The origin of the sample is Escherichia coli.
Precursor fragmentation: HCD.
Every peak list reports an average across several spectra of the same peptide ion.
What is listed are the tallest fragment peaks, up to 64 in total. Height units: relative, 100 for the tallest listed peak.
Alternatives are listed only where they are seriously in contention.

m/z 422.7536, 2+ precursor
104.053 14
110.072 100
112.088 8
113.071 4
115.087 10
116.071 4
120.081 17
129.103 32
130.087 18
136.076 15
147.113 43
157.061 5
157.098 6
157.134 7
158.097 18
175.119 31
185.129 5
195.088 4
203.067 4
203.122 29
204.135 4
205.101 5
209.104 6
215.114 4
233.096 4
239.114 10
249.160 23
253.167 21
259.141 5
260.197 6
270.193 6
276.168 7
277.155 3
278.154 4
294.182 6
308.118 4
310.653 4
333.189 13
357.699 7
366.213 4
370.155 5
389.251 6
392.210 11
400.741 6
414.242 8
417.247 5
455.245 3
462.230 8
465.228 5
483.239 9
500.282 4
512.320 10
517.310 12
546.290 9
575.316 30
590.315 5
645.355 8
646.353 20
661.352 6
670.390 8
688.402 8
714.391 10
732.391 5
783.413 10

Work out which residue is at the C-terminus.
Arginine, R.

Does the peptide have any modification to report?
None.

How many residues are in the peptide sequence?
Residues: 7.

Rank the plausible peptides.
LRLETGR
P(correct): 99%

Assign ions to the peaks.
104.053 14 ?
110.072 100 ?
112.088 8 imm R-NH3
113.071 4 ?
115.087 10 ?
116.071 4 ?
120.081 17 ?
129.103 32 ?
130.087 18 ?
136.076 15 ?
147.113 43 ?
157.061 5 ?
157.098 6 ?
157.134 7 ?
158.097 18 ?
175.119 31 y(1)
185.129 5 ?
195.088 4 ?
203.067 4 ?
203.122 29 ?
204.135 4 ?
205.101 5 ?
209.104 6 ?
215.114 4 y(2)-NH3
233.096 4 ?
239.114 10 ?
249.160 23 ?
253.167 21 b(2)-NH3
259.141 5 ?
260.197 6 ?
270.193 6 b(2)
276.168 7 ?
277.155 3 ?
278.154 4 ?
294.182 6 ?
308.118 4 ?
310.653 4 ?
333.189 13 y(3)
357.699 7 y(6)-NH3^2
366.213 4 y(6)^2
370.155 5 ?
389.251 6 ?
392.210 11 ?
400.741 6 ?
414.242 8 precursor-NH3^2
417.247 5 ?
455.245 3 ?
462.230 8 y(4)
465.228 5 ?
483.239 9 ?
500.282 4 int RLET
512.320 10 b(4)
517.310 12 ?
546.290 9 ?
575.316 30 y(5)
590.315 5 ?
645.355 8 ?
646.353 20 ?
661.352 6 ?
670.390 8 b(6)
688.402 8 ?
714.391 10 y(6)-NH3
732.391 5 ?
783.413 10 ?

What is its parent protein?
Ribosomal large subunit pseudouridine synthase D (rluD, P33643), residues 226 to 232.

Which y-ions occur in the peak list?
y1, y3, y4, y5 and y6.